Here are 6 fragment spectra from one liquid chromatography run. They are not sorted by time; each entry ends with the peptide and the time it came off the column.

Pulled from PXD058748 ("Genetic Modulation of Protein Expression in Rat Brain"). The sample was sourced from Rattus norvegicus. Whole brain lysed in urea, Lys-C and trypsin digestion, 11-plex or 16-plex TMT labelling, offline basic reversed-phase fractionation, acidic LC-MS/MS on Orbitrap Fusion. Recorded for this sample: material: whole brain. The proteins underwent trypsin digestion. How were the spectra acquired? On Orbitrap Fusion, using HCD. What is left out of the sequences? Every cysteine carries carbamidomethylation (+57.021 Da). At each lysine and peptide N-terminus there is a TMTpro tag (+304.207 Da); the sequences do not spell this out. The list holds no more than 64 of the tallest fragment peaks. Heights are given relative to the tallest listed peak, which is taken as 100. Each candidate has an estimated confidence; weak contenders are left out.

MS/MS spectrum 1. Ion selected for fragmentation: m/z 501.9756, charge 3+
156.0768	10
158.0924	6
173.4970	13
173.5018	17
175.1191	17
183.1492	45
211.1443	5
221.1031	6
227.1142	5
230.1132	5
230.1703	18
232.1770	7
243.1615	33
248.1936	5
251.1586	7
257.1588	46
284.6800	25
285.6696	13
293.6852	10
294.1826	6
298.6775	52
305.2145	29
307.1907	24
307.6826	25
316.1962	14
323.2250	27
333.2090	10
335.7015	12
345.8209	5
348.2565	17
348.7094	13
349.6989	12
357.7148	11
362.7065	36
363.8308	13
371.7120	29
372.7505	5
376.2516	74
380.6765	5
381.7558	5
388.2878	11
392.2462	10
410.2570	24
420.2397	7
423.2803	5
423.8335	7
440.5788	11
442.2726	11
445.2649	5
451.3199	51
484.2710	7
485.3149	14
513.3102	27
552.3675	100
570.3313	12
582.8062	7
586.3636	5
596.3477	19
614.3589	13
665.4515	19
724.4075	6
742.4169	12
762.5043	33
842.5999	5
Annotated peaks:
mz,ion
183.1492,int PI-CO
211.1443,int PI
230.1132,int TQ
257.1588,b2++
298.6775,b3-H2O++
305.2145,whole tag
307.6826,b3++
348.2565,a1
362.7065,b4-H2O++
371.7120,b4++
372.7505,y4-H2O++
376.2516,b1
381.7558,y4++
420.2397,b5++
451.3199,y1
485.3149,a2
513.3102,b2
552.3675,y2
586.3636,a3
596.3477,b3-H2O
614.3589,b3
665.4515,y3
724.4075,b4-H2O
742.4169,b4
762.5043,y4
Call: AHTQPITK (confidence 0.99)
Recorded at 20.4 min

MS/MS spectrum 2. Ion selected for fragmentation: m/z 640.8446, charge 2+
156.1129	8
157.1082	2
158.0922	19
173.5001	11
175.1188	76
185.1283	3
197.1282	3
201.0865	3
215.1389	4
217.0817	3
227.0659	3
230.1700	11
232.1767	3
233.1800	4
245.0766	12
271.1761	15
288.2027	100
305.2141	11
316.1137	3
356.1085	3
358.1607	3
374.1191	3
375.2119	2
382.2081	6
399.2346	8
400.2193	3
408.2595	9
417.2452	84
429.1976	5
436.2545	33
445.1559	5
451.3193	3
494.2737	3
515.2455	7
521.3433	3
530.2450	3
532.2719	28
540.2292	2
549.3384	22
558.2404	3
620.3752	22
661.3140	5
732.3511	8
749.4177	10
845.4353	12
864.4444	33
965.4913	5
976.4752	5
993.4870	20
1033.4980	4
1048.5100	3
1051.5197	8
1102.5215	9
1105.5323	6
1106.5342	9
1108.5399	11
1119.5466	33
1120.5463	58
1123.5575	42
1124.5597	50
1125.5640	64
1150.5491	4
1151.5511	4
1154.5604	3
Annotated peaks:
mz,ion
157.1082,y1-H2O
158.0922,y1-NH3
175.1188,y1
185.1283,int LA
201.0865,int AE
217.0817,int ED-CO
227.0659,int ED-H2O
245.0766,int ED
271.1761,y2-NH3
288.2027,y2
305.2141,whole tag
316.1137,int AED
356.1085,int EDE-H2O
358.1607,int DEL
374.1191,int EDE
399.2346,y3-H2O
400.2193,y3-NH3
408.2595,a1
417.2452,y3
429.1976,int LAED
436.2545,b1
445.1559,int AEDE
515.2455,y4-NH3
521.3433,a2
532.2719,y4
549.3384,b2
620.3752,b3
661.3140,y5
732.3511,y6
749.4177,b4
845.4353,y7
864.4444,b5
965.4913,a6
993.4870,b6
Call: MLAEDELR (confidence 0.99)
Recorded at 45.1 min

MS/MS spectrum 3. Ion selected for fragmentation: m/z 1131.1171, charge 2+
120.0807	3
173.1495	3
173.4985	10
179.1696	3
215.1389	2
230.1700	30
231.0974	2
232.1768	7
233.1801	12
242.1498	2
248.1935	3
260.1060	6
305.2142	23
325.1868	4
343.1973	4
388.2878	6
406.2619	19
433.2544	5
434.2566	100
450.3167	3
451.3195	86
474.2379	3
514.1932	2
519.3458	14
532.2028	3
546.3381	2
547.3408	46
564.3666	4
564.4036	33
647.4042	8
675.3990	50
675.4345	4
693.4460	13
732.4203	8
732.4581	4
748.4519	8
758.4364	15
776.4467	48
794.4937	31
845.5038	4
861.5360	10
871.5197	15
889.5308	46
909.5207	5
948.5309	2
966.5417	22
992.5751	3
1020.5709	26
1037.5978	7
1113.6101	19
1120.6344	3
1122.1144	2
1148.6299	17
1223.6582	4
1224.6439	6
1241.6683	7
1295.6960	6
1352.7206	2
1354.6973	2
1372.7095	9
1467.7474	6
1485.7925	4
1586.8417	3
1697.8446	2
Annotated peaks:
mz,ion
120.0807,Imm-F
215.1389,int TL
231.0974,int TE
242.1498,int IQ
260.1060,int MQ
305.2142,whole tag
325.1868,int IQT-H2O
343.1973,int IQT
406.2619,a1
434.2566,b1
451.3195,y1
474.2379,int QTLM
519.3458,a2
547.3408,b2
564.4036,y2
647.4042,a3
675.3990,b3
675.4345,y3-H2O
693.4460,y3
748.4519,a4
758.4364,b4-H2O
776.4467,b4
794.4937,y4
861.5360,a5
871.5197,b5-H2O
889.5308,b5
909.5207,y5
948.5309,y6-H2O
966.5417,y6
992.5751,a6
1020.5709,b6
1113.6101,y7
1120.6344,a7
1122.1144,p-H2O++
1148.6299,b7
1223.6582,y8-H2O
1224.6439,y8-NH3
1241.6683,y8
1295.6960,b8
1352.7206,b9
1354.6973,y9-H2O
1372.7095,y9
1467.7474,b10
1485.7925,y10
1586.8417,y11
1697.8446,b12
Call: EIQTLMQFGDTEIK (confidence 0.99)
Recorded at 93.2 min

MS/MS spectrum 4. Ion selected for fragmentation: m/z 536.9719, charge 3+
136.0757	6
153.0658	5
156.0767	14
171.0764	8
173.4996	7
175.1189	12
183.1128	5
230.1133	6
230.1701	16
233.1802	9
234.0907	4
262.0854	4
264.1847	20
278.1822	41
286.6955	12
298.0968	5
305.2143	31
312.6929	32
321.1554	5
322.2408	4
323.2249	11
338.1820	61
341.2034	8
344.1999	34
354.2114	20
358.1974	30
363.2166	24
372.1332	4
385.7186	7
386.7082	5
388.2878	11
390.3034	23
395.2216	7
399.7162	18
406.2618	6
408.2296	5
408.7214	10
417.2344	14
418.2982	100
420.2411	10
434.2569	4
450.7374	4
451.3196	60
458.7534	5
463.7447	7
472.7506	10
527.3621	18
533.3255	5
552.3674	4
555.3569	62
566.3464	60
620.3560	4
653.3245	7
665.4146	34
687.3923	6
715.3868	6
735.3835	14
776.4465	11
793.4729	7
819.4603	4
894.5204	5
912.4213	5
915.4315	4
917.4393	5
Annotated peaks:
mz,ion
230.1133,int TQ
234.0907,int CT-CO
262.0854,int CT
278.1822,b2++
298.0968,int HC
305.2143,whole tag
358.1974,b3++
390.3034,a1
399.7162,b4-H2O++
408.7214,b4++
418.2982,b1
451.3196,y1
463.7447,b5-H2O++
472.7506,b5++
527.3621,a2
555.3569,b2
566.3464,y2
665.4146,y3
687.3923,a3
715.3868,b3
776.4465,y4-NH3
793.4729,y4
894.5204,y5
Call: LHCTQVDK (confidence 0.99)
Recorded at 24.5 min

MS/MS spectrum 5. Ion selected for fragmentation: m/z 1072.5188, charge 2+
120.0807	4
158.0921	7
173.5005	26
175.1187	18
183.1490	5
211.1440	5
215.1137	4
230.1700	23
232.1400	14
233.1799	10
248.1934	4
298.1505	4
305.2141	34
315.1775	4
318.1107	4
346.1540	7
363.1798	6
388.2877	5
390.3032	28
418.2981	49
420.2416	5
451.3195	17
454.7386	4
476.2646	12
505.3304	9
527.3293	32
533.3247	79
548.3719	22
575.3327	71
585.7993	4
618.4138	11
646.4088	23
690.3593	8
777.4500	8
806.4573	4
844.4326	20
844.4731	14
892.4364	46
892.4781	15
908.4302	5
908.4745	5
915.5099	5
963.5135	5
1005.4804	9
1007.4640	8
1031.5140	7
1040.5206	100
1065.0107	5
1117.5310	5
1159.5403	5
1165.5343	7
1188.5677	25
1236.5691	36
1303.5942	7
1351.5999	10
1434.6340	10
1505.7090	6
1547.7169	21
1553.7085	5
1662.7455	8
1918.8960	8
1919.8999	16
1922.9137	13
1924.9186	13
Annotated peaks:
mz,ion
158.0921,y1-NH3
175.1187,y1
215.1137,y2-NH3
232.1400,y2
305.2141,whole tag
318.1107,int DAM
346.1540,y3-NH3
363.1798,y3
390.3032,a1
418.2981,b1
476.2646,y4
505.3304,a2
533.3247,b2
575.3327,y5
618.4138,a3
646.4088,b3
690.3593,y6
844.4731,b5-CH4SO
892.4364,y8
908.4745,b5
915.5099,b6-CH4SO
1007.4640,y9
1040.5206,p-CH4SO++
1165.5343,y11
1236.5691,y12
1351.5999,y13
1434.6340,y14-CH4SO
1505.7090,b12-CH4SO
1547.7169,y15-CH4SO
1662.7455,y16-CH4SO
Call: LDLM[Oxidation]DAGTDAMDVLMGR (confidence 0.99)
Recorded at 96.5 min

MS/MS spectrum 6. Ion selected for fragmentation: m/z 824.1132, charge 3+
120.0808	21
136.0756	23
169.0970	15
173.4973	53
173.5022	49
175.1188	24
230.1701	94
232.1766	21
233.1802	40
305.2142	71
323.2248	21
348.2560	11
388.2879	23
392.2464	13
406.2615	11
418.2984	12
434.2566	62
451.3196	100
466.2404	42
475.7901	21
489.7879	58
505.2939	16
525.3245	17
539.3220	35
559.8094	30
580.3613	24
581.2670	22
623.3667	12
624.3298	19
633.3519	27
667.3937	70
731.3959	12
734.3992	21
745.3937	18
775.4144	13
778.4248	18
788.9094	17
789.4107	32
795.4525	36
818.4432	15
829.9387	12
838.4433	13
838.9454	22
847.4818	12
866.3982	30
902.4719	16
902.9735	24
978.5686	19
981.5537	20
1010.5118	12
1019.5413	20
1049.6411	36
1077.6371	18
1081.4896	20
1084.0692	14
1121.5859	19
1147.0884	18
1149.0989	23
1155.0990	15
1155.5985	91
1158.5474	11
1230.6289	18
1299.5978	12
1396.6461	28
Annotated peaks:
mz,ion
305.2142,whole tag
406.2615,a1
434.2566,b1
451.3196,y1
505.2939,b2
559.8094,b7++
580.3613,y2
624.3298,b8++
633.3519,b3
667.3937,y3
734.3992,b4
745.3937,b10++
778.4248,y4-NH3
788.9094,b11++
789.4107,b11++ 13C
795.4525,y4
818.4432,p-NH3+++
838.4433,b12++
838.9454,b12++ 13C
847.4818,b5
902.4719,b13++
902.9735,b13++ 13C
981.5537,y6
1010.5118,b15++
1230.6289,b8-NH3
Call: EAQTLRDELESVQSEK (confidence 0.99)
Recorded at 73.5 min